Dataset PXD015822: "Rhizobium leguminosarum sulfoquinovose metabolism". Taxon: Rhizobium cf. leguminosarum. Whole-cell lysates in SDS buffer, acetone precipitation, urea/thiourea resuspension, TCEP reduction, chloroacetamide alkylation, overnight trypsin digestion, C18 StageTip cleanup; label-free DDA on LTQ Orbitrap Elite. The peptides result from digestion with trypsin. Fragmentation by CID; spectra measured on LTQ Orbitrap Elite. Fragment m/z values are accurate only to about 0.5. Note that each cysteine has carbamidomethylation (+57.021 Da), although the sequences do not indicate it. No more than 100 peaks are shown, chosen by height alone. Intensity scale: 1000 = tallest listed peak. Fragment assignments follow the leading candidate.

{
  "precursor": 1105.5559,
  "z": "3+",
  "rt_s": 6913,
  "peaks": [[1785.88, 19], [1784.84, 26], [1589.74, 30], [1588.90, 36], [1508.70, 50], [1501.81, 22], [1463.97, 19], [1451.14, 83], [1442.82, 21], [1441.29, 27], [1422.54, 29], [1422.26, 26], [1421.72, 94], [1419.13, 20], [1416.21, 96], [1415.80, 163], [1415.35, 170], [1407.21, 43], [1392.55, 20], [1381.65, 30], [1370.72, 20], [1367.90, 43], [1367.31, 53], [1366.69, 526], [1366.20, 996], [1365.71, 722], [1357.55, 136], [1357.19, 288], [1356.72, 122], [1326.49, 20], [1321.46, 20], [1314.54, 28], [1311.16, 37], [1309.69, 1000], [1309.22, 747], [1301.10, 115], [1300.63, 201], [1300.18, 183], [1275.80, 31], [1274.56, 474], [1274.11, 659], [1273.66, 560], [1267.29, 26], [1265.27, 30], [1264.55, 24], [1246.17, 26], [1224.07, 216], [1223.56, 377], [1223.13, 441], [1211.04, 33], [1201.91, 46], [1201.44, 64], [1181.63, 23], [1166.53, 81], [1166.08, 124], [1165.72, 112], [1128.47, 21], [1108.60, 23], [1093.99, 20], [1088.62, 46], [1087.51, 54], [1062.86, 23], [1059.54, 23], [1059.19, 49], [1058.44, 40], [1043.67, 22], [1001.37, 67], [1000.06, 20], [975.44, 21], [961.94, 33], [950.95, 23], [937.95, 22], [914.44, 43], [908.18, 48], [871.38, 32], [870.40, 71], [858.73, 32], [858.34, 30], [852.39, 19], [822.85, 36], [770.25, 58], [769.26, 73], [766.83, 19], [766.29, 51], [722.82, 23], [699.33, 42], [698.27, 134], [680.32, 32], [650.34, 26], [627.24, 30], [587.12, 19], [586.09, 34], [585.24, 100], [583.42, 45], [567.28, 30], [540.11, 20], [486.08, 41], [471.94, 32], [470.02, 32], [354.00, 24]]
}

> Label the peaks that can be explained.
486.08 -> b5; 585.24 -> b6; 586.09 -> b6 13C; 680.32 -> b7-H2O; 698.27 -> b7; 699.33 -> b7 13C; 858.73 -> y15(2+); 870.40 -> b9; 871.38 -> b9 13C; 908.18 -> y16(2+); 914.44 -> y8; 1166.08 -> y20(2+); 1223.13 -> y21(2+); 1274.11 -> y22(2+); 1300.18 -> y23-H2O(2+); 1309.22 -> y23(2+); 1314.54 -> b13; 1365.71 -> y24(2+); 1415.35 -> y25(2+); 1451.14 -> y26(2+)

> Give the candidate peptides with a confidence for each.
ADLDAVLATDDVDWVALSFVQRPDDLAEVR
P(correct): 0.99
Could also be: nothing close

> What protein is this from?
Pyruvate kinase (BMW22_25305, A0A1L3ZFT3, Rhizobium leguminosarum), residues 177 to 206 (other genes whose proteins hold it: 6).

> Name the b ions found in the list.
b5, b6, b7, b9 and b13.

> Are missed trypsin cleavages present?
It has none.